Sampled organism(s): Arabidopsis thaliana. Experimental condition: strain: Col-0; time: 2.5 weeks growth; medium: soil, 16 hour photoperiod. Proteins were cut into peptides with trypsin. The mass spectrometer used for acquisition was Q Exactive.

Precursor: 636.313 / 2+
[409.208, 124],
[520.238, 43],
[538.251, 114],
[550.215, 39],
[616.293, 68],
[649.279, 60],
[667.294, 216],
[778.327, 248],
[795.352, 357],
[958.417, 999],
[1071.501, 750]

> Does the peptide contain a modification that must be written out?
Nope.

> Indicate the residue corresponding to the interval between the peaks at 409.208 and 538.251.
Observed difference: 129.043. Matching residue: glutamate (E). Residue mass: 129.043.

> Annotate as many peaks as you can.
958.417 -> y7; 1071.501 -> y8; 795.352 -> y6; 778.327 -> y6-NH3; 667.294 -> y5; 409.208 -> y3; 538.251 -> y4; 649.279 -> y5-H2O; 520.238 -> y4-H2O; 550.215 -> internal YQEE

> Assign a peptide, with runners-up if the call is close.
  SLLYQEEFDK: high, 99%

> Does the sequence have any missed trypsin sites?
No.

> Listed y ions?
y3, y4, y5, y6, y7 and y8.